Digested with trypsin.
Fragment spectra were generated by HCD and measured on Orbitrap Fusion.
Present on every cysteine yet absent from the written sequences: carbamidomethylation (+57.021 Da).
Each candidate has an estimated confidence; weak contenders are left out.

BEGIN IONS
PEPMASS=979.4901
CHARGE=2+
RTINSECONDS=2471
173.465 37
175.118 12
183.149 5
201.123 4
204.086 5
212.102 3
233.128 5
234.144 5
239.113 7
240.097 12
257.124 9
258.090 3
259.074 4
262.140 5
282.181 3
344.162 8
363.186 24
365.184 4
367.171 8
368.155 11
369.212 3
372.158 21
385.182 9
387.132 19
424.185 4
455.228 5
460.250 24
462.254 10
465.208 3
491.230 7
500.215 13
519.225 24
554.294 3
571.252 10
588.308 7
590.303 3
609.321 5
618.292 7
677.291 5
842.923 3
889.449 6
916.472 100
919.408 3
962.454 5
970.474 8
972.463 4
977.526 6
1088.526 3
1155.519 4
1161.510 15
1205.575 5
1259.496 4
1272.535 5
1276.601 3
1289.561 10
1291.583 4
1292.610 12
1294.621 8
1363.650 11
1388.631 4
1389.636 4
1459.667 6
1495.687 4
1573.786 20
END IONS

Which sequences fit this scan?
QQQPLASFQNEVQPSTR [very strong, 99%]

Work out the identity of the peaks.
175.118 (y1); 460.250 (y4); 588.308 (y5); 1205.575 (y10); 1292.610 (y11); 1363.650 (y12); 1573.786 (y14); 257.124 (b2); 385.182 (b3); 842.923 (y15-NH3(2+)); 239.113 (b2-H2O); 240.097 (b2-NH3); 367.171 (b3-H2O); 368.155 (b3-NH3); 465.208 (b4-NH3); 970.474 (p-H2O(2+)); 282.181 (int(PLA)); 369.212 (int(PLAS))

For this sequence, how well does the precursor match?
The deviation from the calculated m/z of 979.4900 is +0.2 ppm.

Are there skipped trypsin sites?
Missed cleavages: none.